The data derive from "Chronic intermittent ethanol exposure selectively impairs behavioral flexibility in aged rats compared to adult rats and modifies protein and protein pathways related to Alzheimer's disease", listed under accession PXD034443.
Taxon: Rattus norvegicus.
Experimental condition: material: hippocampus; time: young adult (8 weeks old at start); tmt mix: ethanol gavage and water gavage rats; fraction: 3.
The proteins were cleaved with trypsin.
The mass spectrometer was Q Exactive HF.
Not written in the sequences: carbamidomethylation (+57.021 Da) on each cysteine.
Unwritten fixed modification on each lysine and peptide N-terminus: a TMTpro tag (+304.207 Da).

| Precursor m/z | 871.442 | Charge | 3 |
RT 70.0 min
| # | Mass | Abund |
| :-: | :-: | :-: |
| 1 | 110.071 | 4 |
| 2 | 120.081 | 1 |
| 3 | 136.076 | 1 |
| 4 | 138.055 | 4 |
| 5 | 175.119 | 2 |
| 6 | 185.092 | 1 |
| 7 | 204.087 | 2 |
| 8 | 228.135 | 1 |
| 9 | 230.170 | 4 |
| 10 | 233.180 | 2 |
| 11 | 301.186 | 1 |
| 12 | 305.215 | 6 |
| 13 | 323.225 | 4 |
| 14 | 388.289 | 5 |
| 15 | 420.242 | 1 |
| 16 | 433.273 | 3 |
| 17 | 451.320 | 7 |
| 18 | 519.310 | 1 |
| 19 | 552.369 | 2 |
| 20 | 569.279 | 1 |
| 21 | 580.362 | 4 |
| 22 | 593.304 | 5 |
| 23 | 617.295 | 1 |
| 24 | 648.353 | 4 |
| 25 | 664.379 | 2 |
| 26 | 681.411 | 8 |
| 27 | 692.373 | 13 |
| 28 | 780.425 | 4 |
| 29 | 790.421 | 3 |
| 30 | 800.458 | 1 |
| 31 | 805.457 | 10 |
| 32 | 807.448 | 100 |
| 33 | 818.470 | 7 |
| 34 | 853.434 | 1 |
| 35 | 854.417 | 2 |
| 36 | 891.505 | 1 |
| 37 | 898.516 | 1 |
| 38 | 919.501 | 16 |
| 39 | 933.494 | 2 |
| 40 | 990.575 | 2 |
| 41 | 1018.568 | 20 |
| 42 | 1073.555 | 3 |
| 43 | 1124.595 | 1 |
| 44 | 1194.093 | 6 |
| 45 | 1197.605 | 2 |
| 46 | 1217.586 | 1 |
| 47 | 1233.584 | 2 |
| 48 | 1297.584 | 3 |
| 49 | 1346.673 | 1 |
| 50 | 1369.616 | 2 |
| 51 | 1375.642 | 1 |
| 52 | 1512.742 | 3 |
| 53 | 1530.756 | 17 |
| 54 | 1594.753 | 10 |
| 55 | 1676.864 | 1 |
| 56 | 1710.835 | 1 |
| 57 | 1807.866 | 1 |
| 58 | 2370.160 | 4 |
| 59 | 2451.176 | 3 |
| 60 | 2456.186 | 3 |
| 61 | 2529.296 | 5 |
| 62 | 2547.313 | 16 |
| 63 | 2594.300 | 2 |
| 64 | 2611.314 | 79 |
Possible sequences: {"QCVINVPSLCGM(+15.99)DHTEK": "99%"}
PTMs: oxidation on M12
Formula: C97[13C]14H184N26[15N]4O35S3
Matched intensity: 35%
Cleavages seen: 13 of 16
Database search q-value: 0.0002
Source protein: Protein kinase C alpha type (Prkca, P05696)
Taxon: Rattus norvegicus
Stretches of unproven order: P7-L9, G11-M12
Ions assigned: [(110.071, "immonium H"), (305.215, "cleaved tag"), (433.273, "b(1)"), (451.320, "y(1)"), (569.279, "y(7)++"), (580.362, "y(2)"), (593.304, "b(2)"), (664.379, "a(3)"), (681.411, "y(3)"), (692.373, "b(3)"), (800.458, "y(4)-H2O"), (805.457, "b(4)"), (818.470, "y(4)"), (891.505, "a(5)"), (919.501, "b(5)"), (933.494, "y(5)"), (990.575, "a(6)"), (1018.568, "b(6)"), (1073.555, "y(7)-CH4SO"), (1233.584, "y(8)-CH4SO"), (1297.584, "y(8)"), (1346.673, "y(9)-CH4SO"), (1530.756, "y(11)-CH4SO"), (1594.753, "y(11)"), (1807.866, "y(13)")]